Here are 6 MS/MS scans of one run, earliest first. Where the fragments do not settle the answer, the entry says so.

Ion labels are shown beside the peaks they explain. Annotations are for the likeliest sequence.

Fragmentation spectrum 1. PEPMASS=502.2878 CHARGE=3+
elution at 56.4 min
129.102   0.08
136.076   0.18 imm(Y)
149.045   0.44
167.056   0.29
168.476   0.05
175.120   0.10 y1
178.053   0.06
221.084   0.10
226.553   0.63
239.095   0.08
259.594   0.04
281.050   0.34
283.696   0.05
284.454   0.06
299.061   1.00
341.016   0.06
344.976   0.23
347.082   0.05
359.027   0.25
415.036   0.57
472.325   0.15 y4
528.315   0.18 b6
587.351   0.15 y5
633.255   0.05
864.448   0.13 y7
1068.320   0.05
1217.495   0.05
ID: KAVASAINYDALIR
Confidence: 90%
Modified residues: none
Calculated mass: 1503.8409 Da
Mass error: +0.4 ppm
Share of listed intensity explained: 16%
Backbone bonds with an ion: 5 of 13

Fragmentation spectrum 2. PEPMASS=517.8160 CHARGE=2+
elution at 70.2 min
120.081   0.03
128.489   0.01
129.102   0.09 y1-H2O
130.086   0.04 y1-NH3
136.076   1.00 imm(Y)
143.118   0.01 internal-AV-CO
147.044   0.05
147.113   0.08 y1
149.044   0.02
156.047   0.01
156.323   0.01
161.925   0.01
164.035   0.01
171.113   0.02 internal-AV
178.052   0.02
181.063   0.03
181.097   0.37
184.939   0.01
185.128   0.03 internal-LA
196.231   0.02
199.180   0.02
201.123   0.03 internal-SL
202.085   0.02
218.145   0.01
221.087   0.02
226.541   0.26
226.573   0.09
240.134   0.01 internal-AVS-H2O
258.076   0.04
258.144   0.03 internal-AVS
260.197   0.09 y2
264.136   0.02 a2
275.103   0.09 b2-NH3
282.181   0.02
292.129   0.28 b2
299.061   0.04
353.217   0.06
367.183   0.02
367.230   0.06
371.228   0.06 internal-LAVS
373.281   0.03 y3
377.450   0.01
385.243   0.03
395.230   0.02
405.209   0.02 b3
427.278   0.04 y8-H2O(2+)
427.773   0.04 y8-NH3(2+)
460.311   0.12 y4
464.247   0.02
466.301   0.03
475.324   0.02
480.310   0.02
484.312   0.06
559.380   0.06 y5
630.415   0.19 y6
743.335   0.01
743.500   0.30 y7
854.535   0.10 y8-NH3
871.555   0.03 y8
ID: YQLAVSLLK
Confidence: 99%
Modified residues: none
Calculated mass: 1033.6172 Da
Mass error: +0.3 ppm
Share of listed intensity explained: 65%
Backbone bonds with an ion: 8 of 8
Source protein: ABC transporter substrate-binding protein (CBS1_04840, A0ABX5QRL8)
Residues: 392-400

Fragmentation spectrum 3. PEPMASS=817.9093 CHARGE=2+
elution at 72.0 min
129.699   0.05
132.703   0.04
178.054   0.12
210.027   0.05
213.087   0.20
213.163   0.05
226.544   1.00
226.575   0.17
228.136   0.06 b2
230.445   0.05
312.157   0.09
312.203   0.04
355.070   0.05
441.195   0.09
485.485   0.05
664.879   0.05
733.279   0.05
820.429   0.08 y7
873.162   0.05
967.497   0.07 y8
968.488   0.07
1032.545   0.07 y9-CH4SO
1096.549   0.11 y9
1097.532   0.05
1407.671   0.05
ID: INPDVEFEIVNM[Oxidation]AK
Confidence: 90%
Modified residues: oxidation on M12
Calculated mass: 1633.8022 Da
Mass error: +1.2 ppm
Share of listed intensity explained: 14%
Backbone bonds with an ion: 4 of 13
Source protein: Sugar ABC transporter substrate-binding protein (CBS1_03595, A0ABX5QR18)
Residues: 51-64

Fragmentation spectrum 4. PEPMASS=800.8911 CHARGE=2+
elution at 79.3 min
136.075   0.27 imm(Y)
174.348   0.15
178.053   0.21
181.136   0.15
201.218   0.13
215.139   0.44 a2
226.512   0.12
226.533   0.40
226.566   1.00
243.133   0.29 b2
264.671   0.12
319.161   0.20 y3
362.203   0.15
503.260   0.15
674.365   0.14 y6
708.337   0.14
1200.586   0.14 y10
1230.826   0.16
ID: LESAYTFDIEIDGK
Confidence: 90%
Modified residues: none
Calculated mass: 1599.7668 Da
Mass error: +0.5 ppm
Share of listed intensity explained: 34%
Backbone bonds with an ion: 4 of 13

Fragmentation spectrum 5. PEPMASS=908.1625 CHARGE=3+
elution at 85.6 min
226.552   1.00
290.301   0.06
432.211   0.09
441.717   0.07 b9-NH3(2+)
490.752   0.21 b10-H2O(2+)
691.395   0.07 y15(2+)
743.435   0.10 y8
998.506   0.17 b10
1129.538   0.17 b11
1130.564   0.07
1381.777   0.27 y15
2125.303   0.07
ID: HALNGGFTTVMIVPGSANVIGGQGAILK
Confidence: 60%

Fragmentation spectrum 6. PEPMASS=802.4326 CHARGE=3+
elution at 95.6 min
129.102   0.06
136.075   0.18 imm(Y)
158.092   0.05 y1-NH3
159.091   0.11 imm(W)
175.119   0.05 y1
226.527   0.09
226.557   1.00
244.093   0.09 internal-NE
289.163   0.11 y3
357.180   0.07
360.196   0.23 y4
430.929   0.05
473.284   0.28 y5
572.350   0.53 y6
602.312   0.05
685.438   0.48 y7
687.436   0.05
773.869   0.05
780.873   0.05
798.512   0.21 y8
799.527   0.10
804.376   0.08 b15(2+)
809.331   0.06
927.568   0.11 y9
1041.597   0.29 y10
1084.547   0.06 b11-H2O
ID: AKELWTAGTGSYVNELIVIAGGR
Confidence: 90%
Modified residues: none
Calculated mass: 2404.2751 Da
Mass error: +0.4 ppm
Share of listed intensity explained: 64%
Backbone bonds with an ion: 9 of 22

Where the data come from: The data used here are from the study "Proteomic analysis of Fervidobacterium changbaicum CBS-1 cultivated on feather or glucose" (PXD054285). Sample origin: Fervidobacterium changbaicum. Sample conditions: strain: CBS-1; genome: CP026721. Enzyme used for proteolysis: trypsin. Analysis was carried out on Orbitrap Exploris 480.